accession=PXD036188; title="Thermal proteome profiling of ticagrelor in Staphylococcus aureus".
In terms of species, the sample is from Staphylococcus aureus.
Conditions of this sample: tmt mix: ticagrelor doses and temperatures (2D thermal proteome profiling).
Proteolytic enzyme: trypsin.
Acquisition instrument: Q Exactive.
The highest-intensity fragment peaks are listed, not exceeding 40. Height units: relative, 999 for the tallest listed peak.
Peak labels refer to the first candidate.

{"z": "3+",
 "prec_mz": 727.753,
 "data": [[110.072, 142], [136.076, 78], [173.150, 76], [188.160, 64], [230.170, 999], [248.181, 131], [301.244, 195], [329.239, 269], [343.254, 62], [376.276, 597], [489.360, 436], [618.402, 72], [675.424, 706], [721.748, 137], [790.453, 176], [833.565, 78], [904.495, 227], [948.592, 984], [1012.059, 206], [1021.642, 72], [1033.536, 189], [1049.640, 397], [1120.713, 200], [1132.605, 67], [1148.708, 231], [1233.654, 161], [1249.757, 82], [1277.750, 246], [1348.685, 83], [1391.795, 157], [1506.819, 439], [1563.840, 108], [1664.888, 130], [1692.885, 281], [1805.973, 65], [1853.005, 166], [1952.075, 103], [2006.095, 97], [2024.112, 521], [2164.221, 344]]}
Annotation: {"376.28": "y(1)", "489.36": "y(2)", "618.40": "y(3)", "675.42": "y(4)", "790.45": "y(5)", "904.50": "y(6)", "1033.54": "y(7)", "1132.61": "y(8)", "1233.65": "y(9)", "1348.69": "y(10)", "1853.01": "y(12)", "329.24": "b(1)", "833.57": "b(3)", "948.59": "b(4)", "1049.64": "b(5)", "1148.71": "b(6)", "1277.75": "b(7)", "1391.80": "b(8)", "1506.82": "b(9)", "1563.84": "b(10)", "1692.89": "b(11)", "1805.97": "b(12)", "301.24": "a(1)", "1021.64": "a(5)", "1120.71": "a(6)", "1249.76": "a(7)", "1664.89": "a(11)", "721.75": "precursor-H2O³⁺", "230.17": "tag ion"}
Proposed peptide: [TMT6plex]-VFK[TMT6plex]DTVENDGEIK[TMT6plex]
Reliability: high
Chemical formula: C89[13C]12H164N19[15N]3O30
Matched intensity: 81%
Precursor neutral mass: 2180.237 Da